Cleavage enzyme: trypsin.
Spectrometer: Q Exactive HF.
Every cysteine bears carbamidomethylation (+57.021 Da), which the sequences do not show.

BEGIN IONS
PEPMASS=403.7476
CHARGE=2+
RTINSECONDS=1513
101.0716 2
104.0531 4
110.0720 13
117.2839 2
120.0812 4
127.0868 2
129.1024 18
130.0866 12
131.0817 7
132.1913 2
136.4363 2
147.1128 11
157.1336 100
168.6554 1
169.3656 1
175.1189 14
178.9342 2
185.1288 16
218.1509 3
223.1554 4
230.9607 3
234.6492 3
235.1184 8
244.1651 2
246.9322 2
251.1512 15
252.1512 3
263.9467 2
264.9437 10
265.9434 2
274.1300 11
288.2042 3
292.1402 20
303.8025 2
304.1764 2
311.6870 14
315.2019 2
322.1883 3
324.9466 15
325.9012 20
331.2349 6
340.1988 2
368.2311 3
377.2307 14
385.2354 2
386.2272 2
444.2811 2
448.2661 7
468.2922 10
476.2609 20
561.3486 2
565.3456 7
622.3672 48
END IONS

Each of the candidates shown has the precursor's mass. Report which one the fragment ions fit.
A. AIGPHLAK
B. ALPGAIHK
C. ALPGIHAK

A
Matching b and y ions: 11 for A, 7 for B and 8 for C.

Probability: 99%
Identified fragments: 157.1336 [a2], 622.3672 [y6], 476.2609 [b5], 292.1402 [GPH internal], 129.1024 [y1-18], 185.1288 [b2], 251.1512 [HL internal], 311.6870 [y6^2], 110.0720 [immonium H], 130.0866 [y1-17], 147.1128 [y1], 468.2922 [y4], 235.1184 [PH internal], 565.3456 [y5], 448.2661 [a5], 331.2349 [y3], 223.1554 [HL-28 internal], 322.1883 [HLA internal], 368.2311 [y7^2], 234.6492 [y4^2], 218.1509 [y2]